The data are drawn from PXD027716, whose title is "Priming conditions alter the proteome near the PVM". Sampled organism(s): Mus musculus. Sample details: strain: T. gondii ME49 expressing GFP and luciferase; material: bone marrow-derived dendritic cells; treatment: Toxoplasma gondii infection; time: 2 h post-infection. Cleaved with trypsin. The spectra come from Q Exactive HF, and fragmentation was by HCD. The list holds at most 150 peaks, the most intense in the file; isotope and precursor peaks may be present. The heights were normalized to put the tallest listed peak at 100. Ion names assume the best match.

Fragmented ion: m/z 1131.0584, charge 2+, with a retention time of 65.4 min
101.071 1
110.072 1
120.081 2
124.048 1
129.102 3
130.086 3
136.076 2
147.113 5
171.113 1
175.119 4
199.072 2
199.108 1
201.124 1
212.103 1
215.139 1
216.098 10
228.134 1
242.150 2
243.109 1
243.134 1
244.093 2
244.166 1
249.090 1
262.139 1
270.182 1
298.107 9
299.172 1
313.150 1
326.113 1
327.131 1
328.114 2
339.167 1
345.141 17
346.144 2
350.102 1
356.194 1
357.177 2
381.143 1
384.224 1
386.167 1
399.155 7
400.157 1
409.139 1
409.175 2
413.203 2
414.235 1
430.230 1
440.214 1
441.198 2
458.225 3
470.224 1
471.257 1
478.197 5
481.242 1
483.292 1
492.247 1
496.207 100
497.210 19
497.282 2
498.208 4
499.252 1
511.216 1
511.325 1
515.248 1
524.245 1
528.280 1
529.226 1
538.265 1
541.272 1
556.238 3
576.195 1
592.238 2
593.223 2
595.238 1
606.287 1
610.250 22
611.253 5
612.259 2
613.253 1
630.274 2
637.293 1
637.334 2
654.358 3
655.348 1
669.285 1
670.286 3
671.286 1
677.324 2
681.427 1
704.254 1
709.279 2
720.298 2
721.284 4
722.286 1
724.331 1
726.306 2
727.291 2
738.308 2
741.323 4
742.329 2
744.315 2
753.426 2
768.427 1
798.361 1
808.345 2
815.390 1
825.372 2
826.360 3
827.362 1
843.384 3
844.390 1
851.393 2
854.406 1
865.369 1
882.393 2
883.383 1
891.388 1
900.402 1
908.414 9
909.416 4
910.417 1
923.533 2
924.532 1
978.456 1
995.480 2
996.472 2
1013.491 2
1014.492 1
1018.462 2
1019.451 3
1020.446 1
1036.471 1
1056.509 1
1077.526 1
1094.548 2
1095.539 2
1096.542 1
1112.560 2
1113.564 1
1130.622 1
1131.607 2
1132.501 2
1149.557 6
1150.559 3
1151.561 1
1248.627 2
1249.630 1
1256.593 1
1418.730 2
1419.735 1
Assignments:
147.113 y1+
298.107 y2+
399.155 y3+
496.207 y4+
610.250 y5+
738.308 y6+
851.393 y7+
908.414 y8+
1036.471 y9+
1149.557 y10+
1248.627 y11+
1418.730 y13+
216.098 b2+
345.141 b3+
458.225 b4+
515.248 b5+
630.274 b6+
744.315 b8+
843.384 b9+
900.402 b10+
1013.491 b11+
1112.560 b12+
129.102 y1-H2O+
130.086 y1-NH3+
381.143 y3-H2O+
478.197 y4-H2O+
592.238 y5-H2O+
593.223 y5-NH3+
720.298 y6-H2O+
721.284 y6-NH3+
891.388 y8-NH3+
1018.462 y9-H2O+
1019.451 y9-NH3+
199.072 b2-NH3+
327.131 b3-H2O+
328.114 b3-NH3+
440.214 b4-H2O+
441.198 b4-NH3+
613.253 b6-NH3+
669.285 b7-H2O+
726.306 b8-H2O+
727.291 b8-NH3+
825.372 b9-H2O+
826.360 b9-NH3+
882.393 b10-H2O+
883.383 b10-NH3+
995.480 b11-H2O+
1094.548 b12-H2O+
430.230 a4+
815.390 a9+
171.113 internal LG
199.108 internal PT
212.103 internal NP
215.139 internal EL-CO
242.150 internal LQ
243.109 internal QN
243.134 internal EL
244.093 internal NE
270.182 internal VGL
299.172 internal LQG
313.150 internal NPT
339.167 internal NEL-H2O
350.102 internal PTC[+47.9847]
356.194 internal LQN
357.177 internal NEL
101.071 Q immonium
346.144 b3+ iso1
400.157 y3+ iso1
497.210 y4+ iso1
611.253 y5+ iso1
612.259 y5+ iso2
722.286 y6-NH3+ iso1
827.362 b9-NH3+ iso1
844.390 b9+ iso1
909.416 y8+ iso1
910.417 y8+ iso2
1014.492 b11+ iso1
1020.446 y9-NH3+ iso1
1113.564 b12+ iso1
1150.559 y10+ iso1
1151.561 y10+ iso2
1249.630 y11+ iso1
1419.735 y13+ iso1
Top candidate: TNELGDGGVGLVLQGLQNPTC[+47.9847]K (good)
Modifications: trioxidation on C21 | Calculated monoisotopic mass: 2260.1005 Da | Intensity explained: 78% | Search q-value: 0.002 | From protein: Ribonuclease inhibitor (Rnh1, Q91VI7) | Organism: Mus musculus | Observed mass: 2260.102 Da